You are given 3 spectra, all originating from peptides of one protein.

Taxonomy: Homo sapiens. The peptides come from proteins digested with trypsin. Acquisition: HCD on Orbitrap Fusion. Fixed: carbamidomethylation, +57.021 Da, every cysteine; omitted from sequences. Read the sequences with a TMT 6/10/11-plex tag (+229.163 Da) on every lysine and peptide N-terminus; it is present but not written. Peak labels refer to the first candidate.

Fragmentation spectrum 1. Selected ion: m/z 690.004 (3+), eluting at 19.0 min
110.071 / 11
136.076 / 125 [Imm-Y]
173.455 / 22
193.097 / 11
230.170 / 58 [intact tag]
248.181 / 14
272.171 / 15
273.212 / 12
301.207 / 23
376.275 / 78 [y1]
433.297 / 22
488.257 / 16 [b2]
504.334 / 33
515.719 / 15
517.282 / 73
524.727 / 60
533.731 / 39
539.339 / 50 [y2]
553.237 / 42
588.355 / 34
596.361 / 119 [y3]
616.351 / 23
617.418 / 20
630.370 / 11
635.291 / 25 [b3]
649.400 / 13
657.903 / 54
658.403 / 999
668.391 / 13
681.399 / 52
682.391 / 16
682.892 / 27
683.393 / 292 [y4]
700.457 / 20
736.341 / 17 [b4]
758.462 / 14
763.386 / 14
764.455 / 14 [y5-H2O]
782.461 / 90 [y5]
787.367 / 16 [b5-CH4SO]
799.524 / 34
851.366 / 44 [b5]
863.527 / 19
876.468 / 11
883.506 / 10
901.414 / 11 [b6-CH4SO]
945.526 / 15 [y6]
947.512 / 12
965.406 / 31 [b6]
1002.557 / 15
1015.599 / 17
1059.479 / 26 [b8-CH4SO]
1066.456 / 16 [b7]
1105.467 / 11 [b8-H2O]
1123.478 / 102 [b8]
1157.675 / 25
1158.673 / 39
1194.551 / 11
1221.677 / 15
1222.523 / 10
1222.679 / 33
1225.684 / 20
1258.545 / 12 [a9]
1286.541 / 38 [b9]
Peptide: EEM[Oxidation]TDNTGYVSGYK
Estimated confidence: secure, 99%
Probably co-isolated: ATDVM[Oxidation]IAGK (2+), giving y2 (433.297), y3 (504.334), b3 (517.282), b4 (616.351), y4 (617.418), b5 (763.386), y6 (863.527), b6 (876.468), b7 (947.512)

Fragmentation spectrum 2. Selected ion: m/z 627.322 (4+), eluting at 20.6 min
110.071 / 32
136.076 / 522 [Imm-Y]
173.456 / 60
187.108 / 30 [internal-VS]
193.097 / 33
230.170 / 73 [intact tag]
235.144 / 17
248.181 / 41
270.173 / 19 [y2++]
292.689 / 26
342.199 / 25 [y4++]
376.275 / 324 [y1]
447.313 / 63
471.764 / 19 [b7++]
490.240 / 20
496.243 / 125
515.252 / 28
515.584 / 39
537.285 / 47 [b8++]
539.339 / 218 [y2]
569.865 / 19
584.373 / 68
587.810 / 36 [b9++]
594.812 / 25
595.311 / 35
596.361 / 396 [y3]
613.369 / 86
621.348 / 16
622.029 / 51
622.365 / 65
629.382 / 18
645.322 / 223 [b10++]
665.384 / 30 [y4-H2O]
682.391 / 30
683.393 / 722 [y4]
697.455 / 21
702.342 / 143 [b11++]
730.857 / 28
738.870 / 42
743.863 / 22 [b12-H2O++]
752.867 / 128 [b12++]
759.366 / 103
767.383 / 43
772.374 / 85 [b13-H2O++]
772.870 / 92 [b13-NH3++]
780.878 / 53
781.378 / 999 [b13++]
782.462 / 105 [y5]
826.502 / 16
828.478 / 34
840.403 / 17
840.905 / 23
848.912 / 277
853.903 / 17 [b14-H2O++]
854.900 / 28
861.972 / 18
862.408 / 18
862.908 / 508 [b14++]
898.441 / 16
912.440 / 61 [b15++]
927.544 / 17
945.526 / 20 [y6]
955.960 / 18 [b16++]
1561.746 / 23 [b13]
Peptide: GIAGREEMTDNTGYVSGYK
Estimated confidence: secure, 99%

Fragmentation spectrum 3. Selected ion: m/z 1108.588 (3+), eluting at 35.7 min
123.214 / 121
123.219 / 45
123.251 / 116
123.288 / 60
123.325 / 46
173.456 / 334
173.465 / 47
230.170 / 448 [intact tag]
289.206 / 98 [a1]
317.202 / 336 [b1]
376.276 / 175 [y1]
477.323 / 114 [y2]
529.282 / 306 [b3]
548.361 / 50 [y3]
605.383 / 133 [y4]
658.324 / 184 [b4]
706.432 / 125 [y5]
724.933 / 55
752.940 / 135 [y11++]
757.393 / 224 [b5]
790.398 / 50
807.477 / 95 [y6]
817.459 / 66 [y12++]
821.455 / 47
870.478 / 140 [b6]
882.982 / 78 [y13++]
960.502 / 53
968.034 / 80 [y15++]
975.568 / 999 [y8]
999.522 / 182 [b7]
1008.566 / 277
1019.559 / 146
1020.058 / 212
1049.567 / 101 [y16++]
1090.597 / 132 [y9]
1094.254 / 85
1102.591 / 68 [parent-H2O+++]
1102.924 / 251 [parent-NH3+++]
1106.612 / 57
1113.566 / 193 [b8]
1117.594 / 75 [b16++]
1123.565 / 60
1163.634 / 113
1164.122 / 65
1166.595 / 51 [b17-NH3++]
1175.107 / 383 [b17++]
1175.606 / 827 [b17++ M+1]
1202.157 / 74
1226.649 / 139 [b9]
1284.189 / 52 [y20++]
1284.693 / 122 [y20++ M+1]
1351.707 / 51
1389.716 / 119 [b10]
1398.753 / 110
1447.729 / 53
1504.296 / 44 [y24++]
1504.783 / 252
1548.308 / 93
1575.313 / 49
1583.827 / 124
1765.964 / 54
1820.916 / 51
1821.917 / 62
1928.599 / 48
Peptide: SPDEVLENIYGLMEGKDPATTGATK
Estimated confidence: probable, 90%

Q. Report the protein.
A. Tubulin polymerization-promoting protein family member 2 (TPPP2, P59282).

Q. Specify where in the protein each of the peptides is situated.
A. SPDEVLENIYGLMEGKDPATTGATK (86-110), GIAGREEMTDNTGYVSGYK (142-160), EEMTDNTGYVSGYK (147-160).

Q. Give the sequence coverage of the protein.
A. Of 170 residues, they cover 44 (26%).